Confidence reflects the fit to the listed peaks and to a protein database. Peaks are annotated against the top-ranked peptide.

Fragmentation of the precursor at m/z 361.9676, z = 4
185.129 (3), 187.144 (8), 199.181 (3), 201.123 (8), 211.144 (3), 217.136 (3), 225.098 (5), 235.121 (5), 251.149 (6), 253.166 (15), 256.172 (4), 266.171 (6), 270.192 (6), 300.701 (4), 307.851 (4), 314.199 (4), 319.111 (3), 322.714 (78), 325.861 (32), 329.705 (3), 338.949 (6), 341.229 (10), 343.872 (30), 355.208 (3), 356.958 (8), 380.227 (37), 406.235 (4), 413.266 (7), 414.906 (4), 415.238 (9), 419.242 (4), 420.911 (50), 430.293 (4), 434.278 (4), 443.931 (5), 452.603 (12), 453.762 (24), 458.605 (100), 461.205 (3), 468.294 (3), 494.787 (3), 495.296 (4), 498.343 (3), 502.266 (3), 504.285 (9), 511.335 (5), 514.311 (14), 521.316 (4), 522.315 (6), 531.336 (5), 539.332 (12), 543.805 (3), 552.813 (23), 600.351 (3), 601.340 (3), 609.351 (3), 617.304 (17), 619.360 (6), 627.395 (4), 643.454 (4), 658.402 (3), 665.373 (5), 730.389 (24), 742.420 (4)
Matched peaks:
m/z 430.293: y3
m/z 531.336: y4
m/z 266.171: y4++
m/z 322.714: y5++
m/z 380.227: y6++
m/z 453.762: y7++
m/z 504.285: y8++
m/z 552.813: y9++
m/z 420.911: y10+++
m/z 458.605: y11+++
m/z 185.129: b2
m/z 341.229: b3
m/z 539.332: b5
m/z 413.266: y3-NH3
m/z 514.311: y4-NH3
m/z 627.395: y5-NH3
m/z 742.420: y6-NH3
m/z 543.805: y9-H2O++
m/z 521.316: b5-H2O
m/z 511.335: a5
m/z 201.123: int TV
m/z 270.192: int LR
m/z 355.208: int RPT
m/z 461.205: int PTFD
m/z 468.294: int LRPT
Leading candidate: ALRPTFDLTVRR, probability 0.99
Molecular formula: C64H109N21O17 | Calculated monoisotopic mass: 1443.8310 Da | Explained intensity: 61% | Cleavages seen: 9 of 11 | Source protein: E3 ISG15--protein ligase HERC5 (HERC5, Q9UII4) | Taxon: Homo sapiens | Measured neutral mass: 1443.841 Da | Stretches of unproven order: V10-R12

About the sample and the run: Taxonomy: Homo sapiens. Sample conditions: run type: fraction series; material: cell lysate tryptic digest; method: 2D SCX-RP UHPLC-MS/MS, long gradients; fraction: SCX 500 mM salt step. The data were collected using HCD fragmentation.